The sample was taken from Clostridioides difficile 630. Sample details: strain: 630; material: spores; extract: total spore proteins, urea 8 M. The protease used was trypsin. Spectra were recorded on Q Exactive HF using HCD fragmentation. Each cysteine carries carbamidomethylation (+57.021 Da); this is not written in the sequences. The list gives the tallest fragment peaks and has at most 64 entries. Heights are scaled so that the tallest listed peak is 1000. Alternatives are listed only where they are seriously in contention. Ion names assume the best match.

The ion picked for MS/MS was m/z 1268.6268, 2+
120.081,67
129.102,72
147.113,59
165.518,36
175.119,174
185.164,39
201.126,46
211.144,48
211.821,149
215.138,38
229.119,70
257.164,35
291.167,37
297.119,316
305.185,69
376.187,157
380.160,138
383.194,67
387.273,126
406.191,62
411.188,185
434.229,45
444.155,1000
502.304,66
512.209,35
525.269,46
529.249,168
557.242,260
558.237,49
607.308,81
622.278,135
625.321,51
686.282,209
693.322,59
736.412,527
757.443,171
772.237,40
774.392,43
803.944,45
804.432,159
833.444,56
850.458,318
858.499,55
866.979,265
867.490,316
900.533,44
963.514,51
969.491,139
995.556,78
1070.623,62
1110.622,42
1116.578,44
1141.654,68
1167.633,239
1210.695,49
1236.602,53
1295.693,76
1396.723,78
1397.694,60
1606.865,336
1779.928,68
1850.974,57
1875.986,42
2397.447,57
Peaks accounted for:
mz,ion
736.412,y6
1606.865,y14
850.458,y7
297.119,b3-NH3
1167.633,y10
175.119,y1
387.273,y3
1396.723,y12
1295.693,y11
120.081,imm(F)
383.194,internal GDPL
502.304,y4
833.444,y7-NH3
803.944,y14^2
1110.622,y9
257.164,y2-NH3
Likeliest peptide: QGQMLEAGDPLTQGFINPHDIVR
ID confidence: 90%
Mods: none; Theoretical neutral mass: 2535.2540 Da; Error: -5.9 ppm; Matched intensity: 33%; Protein: DNA-directed RNA polymerase subunit beta' (rpoC, Q18CF3); Residues: 985-1007